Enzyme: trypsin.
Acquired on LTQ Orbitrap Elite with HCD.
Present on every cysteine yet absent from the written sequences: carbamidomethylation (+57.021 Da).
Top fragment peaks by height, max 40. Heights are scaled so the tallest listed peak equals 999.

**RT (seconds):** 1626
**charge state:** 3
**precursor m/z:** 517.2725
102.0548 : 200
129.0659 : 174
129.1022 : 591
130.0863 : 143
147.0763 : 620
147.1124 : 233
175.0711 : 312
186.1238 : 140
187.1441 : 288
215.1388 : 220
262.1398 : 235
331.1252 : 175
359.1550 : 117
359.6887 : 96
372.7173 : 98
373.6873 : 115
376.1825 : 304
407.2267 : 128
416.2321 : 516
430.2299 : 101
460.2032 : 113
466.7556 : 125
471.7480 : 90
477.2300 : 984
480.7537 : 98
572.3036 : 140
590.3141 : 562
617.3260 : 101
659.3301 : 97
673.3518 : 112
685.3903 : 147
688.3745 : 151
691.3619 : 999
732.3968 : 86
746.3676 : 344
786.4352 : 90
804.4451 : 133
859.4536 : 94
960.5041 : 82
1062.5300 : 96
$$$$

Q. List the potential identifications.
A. SSGKKEEITITNDK
Estimated probability: 99%

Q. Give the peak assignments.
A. 102.0548 (E immonium), 129.1022 (y1-H2O), 130.0863 (y1-NH3), 147.0763 (a2), 147.1124 (y1), 175.0711 (b2), 186.1238 (internal-GK), 187.1441 (internal-IT-CO), 215.1388 (internal-IT), 262.1398 (y2), 331.1252 (internal-TND), 359.1550 (y3-NH3), 373.6873 (b7^2), 376.1825 (y3), 430.2299 (b8^2), 460.2032 (y4-NH3), 471.7480 (b9-H2O^2), 477.2300 (y4), 480.7537 (b9^2), 572.3036 (y5-H2O), 590.3141 (y5), 617.3260 (b6), 673.3518 (y6-H2O), 688.3745 (y12^2), 691.3619 (y6), 746.3676 (b7), 786.4352 (y7-H2O), 804.4451 (y7), 859.4536 (b8), 960.5041 (b9), 1062.5300 (y9)

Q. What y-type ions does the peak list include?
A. y1, y2, y3, y4, y5, y6, y7, y9 and y12.

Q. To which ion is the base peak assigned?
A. m/z 691.3619 is labelled y6, which refers to the last 6 residues (TITNDK), charge 1+.

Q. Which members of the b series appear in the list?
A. b2, b6, b7, b8 and b9.

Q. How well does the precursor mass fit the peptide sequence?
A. The computed m/z is 517.2738; the error is therefore -2.5 ppm.